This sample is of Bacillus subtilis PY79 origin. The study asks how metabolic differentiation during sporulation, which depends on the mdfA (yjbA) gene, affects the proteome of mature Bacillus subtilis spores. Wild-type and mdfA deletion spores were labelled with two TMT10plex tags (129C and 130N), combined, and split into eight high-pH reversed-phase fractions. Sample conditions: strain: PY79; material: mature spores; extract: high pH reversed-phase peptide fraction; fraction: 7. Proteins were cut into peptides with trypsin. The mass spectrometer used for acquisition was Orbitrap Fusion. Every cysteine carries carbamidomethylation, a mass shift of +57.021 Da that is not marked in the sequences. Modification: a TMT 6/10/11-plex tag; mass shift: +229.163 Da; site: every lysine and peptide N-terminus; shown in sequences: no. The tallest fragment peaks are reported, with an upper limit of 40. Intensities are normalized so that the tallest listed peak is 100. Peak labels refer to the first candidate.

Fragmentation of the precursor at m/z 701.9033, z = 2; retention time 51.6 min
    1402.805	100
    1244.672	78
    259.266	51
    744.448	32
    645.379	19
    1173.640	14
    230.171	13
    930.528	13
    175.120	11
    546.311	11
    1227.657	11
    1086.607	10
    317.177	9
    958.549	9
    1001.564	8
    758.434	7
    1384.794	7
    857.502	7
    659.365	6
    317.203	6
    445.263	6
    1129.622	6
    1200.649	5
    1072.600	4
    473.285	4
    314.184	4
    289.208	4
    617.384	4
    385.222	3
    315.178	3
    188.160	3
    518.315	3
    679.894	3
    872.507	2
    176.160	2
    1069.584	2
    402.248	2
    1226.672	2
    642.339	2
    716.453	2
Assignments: y1 +R 175.120 | y4 +AGV 402.248 | y5 +A 473.285 | y6 +W 659.365 | y7 +V 758.434 | y8 +V 857.502 | y9 +T 958.549 | y10 +Q 1086.607 | b1 +S 317.203 | b2 +Q 445.263 | b3 +T 546.311 | b4 +V 645.379 | b5 +V 744.448 | b6 +W 930.528 | b7 +A 1001.564 | b8 +A 1072.600 | b9 +G 1129.622 | y3-17 314.184 | y4-17 385.222 | y6-17 642.339 | y10-17 1069.584 | a1 289.208 | a3 518.315 | a4 617.384 | a5 716.453 | prec 1402.805 | cleaved tag 230.171
ID: SQTVVWAAGVR
Confidence: 99%
Other contenders: -
PTMs: only the fixed ones | Formula: C60[13C]4H104N17[15N]O17 | Calculated monoisotopic mass: 1401.7931 Da | Intensity explained: 61% | Source protein: NADH dehydrogenase-like protein YumB (yumB, O05267) | Protein positions: 257-267 | Neutral mass: 1401.792 Da